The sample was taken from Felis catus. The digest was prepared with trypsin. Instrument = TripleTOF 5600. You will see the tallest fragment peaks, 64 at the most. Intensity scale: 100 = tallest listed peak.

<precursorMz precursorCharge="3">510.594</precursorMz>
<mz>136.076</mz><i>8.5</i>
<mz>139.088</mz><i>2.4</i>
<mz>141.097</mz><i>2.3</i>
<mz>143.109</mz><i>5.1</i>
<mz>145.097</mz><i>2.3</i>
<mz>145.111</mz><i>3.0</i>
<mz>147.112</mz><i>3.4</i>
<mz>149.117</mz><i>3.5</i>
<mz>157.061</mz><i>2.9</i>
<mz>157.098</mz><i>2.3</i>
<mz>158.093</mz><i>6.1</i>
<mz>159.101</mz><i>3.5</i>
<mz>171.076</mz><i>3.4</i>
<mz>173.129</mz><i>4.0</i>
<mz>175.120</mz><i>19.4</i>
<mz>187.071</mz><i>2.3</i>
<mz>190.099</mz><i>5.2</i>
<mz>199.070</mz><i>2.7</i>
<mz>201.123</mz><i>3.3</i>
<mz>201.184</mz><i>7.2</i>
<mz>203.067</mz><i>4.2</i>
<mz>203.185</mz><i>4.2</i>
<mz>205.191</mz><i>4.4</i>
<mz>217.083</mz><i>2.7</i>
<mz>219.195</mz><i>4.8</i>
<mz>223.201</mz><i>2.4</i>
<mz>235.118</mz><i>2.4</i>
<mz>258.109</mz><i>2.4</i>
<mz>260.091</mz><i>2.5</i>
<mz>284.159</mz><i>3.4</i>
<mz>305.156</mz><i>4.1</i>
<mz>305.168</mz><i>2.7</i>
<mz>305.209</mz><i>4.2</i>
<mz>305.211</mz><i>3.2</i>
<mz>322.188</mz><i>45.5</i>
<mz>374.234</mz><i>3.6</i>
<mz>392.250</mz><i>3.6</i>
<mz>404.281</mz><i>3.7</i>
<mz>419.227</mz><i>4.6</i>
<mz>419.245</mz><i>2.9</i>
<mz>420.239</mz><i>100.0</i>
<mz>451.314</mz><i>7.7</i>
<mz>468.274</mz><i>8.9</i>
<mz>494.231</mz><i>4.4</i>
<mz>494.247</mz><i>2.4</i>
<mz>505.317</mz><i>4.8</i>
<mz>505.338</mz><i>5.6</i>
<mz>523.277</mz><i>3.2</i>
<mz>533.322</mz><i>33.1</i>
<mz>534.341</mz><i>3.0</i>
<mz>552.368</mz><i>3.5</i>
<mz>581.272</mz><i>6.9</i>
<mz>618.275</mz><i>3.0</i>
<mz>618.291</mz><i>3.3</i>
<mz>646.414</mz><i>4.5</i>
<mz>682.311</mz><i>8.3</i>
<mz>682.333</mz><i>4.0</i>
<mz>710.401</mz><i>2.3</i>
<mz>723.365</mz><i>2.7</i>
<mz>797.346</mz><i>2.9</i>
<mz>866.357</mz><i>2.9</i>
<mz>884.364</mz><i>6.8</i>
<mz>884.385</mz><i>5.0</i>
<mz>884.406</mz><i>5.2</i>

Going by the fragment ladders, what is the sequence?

For precursor m/z 510.594 and charge 3+: neutral mass 1528.760 Da.

The y ladder begins at 19.018 (water plus a proton) and is read from the C-terminus:
y1 175.120: +156.102 = R
y2 322.188: +147.068 = F
y4 494.231: +172.043 = a gap that fits D + G (order open)
y5 581.272: +87.041 = S
y6 682.311: +101.039 = T
y7 797.346: +115.035 = D
y8 884.364: +87.018 = S
Going from the last y ion to the whole peptide (MH+): 645.40 = a gap (residues unknown)

The b ladder begins at 1.007 (a proton) and is read from the N-terminus:
b1 420.239: +419.232 = D with the terminal +304.21
b2 533.322: +113.083 = L/I
b3 646.414: +113.092 = L/I

From these steps alone: (itraq8)-DLLSDTS{172.043}FR. L = Leu or Ile.

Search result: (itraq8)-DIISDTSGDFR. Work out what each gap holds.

GD weighs 172.048, for the gap of 172.043.
The peptide's calculated mass is 1528.768 Da.

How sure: high
Identified fragments: 420.239 b1 | 322.188 y2 | 533.322 b2 | 175.120 y1 | 682.311 y6 | 581.272 y5 | 884.364 y8 | 158.093 y1-NH3 | 505.338 a2 | 646.414 b3 | 494.231 y4 | 203.067 int SD | 305.156 y2-NH3 | 173.129 int IS-CO | 392.250 a1 | 201.123 int IS | 305.211 whole tag | 866.357 y8-H2O | 797.346 y7 | 199.070 int DT-H2O | 217.083 int DT